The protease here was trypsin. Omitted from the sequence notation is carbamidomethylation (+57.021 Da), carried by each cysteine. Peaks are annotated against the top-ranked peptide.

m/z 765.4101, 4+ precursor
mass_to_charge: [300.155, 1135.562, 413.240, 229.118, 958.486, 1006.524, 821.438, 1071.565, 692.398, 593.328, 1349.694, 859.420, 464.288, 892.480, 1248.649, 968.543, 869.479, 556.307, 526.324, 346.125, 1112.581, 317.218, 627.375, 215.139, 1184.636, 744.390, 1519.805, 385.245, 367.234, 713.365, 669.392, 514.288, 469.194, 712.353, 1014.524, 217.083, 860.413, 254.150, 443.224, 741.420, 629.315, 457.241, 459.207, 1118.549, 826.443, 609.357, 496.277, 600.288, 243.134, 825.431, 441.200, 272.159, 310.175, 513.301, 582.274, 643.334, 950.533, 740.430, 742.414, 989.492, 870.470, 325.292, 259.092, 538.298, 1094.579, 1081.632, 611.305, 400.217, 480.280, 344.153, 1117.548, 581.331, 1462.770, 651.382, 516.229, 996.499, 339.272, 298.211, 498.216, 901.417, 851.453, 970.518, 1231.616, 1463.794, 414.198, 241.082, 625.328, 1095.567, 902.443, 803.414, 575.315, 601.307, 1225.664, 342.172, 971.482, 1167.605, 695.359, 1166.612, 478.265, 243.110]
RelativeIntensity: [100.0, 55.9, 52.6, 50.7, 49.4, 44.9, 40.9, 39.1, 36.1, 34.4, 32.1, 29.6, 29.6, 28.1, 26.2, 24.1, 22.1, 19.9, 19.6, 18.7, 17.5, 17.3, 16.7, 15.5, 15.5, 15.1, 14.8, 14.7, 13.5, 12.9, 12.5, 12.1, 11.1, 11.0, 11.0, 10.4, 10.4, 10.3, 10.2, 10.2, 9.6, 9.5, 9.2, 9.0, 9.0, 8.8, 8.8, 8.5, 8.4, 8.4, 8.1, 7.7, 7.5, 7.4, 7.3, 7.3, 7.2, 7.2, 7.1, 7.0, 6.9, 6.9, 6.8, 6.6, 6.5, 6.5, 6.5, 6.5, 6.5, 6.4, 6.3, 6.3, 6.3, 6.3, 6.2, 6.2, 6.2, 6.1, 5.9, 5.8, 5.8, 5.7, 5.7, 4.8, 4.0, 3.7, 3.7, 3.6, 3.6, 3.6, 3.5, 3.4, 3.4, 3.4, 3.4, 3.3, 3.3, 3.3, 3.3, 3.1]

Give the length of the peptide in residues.
29 residues in total.

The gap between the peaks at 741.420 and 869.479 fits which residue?
A residue mass of 128.059, that of glutamine (Q), matches the observed gap of 128.059.

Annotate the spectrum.
215.14: internal-LT | 217.08: internal-SE | 229.12: b2 | 241.08: internal-EE-H2O | 243.11: internal-GGQ | 243.13: internal-EL | 259.09: internal-EE | 272.16: a3 | 298.21: internal-IAI | 300.16: b3 | 317.22: y3 | 346.13: internal-SEE | 385.25: a4 | 413.24: b4 | 414.20: internal-NAEV | 459.21: internal-ISEE | 464.29: y4 | 526.32: b5 | 575.32: y5-H2O | 593.33: y5 | 609.36: b6-H2O | 627.38: b6 | 692.40: y6 | 741.42: b8 | 821.44: y7 | 851.45: b9-H2O | 869.48: b9 | 892.48: y8 | 950.53: b10-H2O | 968.54: b10 | 989.49: y18²⁺ | 1006.52: y9 | 1081.63: b11 | 1095.57: y20²⁺ | 1117.55: y10-H2O | 1118.55: y10-NH3 | 1135.56: y10 | 1231.62: y11-NH3 | 1248.65: y11 | 1349.69: y12 | 1462.77: y13 | 1463.79: y28-NH3²⁺ | 1519.81: y14

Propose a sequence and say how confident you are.
DIAILTGGQVISEELGLTLENAEVEFLGK (0.99)

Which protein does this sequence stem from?
Chaperonin GroEL (groL1, A0A2R4LD83, Helicobacter pylori), residues 290 to 318 (other genes whose proteins hold it: 1).

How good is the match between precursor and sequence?
The expected m/z is 765.4103, making the error -0.3 ppm.